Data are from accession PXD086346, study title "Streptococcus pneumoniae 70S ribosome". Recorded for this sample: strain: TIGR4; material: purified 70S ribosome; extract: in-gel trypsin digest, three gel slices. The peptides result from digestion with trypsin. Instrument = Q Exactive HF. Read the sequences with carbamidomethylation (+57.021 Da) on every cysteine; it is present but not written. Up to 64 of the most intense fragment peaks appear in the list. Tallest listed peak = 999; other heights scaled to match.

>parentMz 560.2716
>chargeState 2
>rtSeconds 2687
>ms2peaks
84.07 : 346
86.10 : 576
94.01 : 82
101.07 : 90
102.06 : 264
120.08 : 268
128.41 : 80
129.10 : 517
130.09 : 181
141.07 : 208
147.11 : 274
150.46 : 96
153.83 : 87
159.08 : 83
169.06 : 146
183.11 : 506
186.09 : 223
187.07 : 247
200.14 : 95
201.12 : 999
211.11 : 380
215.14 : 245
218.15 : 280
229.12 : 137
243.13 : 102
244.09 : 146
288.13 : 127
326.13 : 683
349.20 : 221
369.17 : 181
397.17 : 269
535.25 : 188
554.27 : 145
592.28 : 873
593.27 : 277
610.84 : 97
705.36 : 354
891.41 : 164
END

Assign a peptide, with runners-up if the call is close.
EVDALGGEMAK
P(correct): 0.99

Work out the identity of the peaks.
y1 at 147.11, y2 at 218.15, y3 at 349.20, y5 at 535.25, y6 at 592.28, y7 at 705.36, y9 at 891.41, b2 at 229.12, y1-H2O at 129.10, y1-NH3 at 130.09, y2-H2O at 200.14, y6-NH3++ at 288.13, b2-H2O at 211.11, b3-H2O at 326.13, b4-H2O at 397.17, a1 at 102.06, a2 at 201.12, int. DA-CO at 159.08, int. DA at 187.07, int. GGE at 244.09, immonium L/I at 86.10

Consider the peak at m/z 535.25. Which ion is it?
The identity of the m/z 535.25 peak is y5: the last 5 residues (GEMAK), charge 1+.

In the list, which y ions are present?
y1, y2, y3, y5, y6, y7 and y9.

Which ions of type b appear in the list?
b2.

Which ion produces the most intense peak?
That peak, m/z 201.12, is a2: the first 2 residues (EV), charge 1+, minus CO.